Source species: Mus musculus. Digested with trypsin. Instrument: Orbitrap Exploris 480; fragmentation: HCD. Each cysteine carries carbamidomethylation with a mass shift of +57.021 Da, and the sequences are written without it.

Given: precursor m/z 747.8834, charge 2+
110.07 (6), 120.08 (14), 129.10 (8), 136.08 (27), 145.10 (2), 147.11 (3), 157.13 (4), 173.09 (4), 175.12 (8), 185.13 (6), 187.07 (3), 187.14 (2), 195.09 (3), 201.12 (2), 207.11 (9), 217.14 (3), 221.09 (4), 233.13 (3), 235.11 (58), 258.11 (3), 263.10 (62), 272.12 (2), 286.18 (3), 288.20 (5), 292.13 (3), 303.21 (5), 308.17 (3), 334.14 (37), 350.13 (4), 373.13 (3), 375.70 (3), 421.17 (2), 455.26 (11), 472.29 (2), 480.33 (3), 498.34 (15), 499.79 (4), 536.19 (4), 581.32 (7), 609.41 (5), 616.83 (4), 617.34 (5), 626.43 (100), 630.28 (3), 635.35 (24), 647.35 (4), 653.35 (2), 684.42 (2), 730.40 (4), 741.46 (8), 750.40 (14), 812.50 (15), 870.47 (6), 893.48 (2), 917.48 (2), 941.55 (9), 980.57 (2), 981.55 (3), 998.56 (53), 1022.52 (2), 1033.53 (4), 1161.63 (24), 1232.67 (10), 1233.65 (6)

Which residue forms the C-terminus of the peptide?
K = lysine.

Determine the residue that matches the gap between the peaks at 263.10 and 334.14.
Between the peaks lies a gap of 71.04, matching alanine (A), for which the residue mass is 71.04.

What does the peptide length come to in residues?
Its length is 13 residues.

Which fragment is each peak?
147.11 (y1), 303.21 (y2), 626.43 (y5), 741.46 (y6), 812.50 (y7), 941.55 (y8), 998.56 (y9), 499.79 (y9(2+)), 1161.63 (y10), 581.32 (y10(2+)), 1232.67 (y11), 616.83 (y11(2+)), 263.10 (b2), 334.14 (b3), 129.10 (y1-18), 609.41 (y5-17), 235.11 (a2), 187.07 (int(GE)), 221.09 (int(YG)), 258.11 (int(GEA)), 292.13 (int(AYG)), 350.13 (int(YGE)), 373.13 (int(GEAD)), 421.17 (int(AYGE)), 480.33 (int(PLIR)), 120.08 (immonium F), 136.08 (immonium Y), 617.34 (y11(2+)+i)

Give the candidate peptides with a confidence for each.
#1 DFAYGEADPLIRK (99%)

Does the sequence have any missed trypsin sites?
1; cleavage was missed after R12.

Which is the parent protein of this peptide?
Tubulin--tyrosine ligase-like protein 12 (Ttll12, Q3UDE2), residues 236 to 248.

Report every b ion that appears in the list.
b2 and b3.

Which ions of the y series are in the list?
y1, y2, y5, y6, y7, y8, y9, y10 and y11.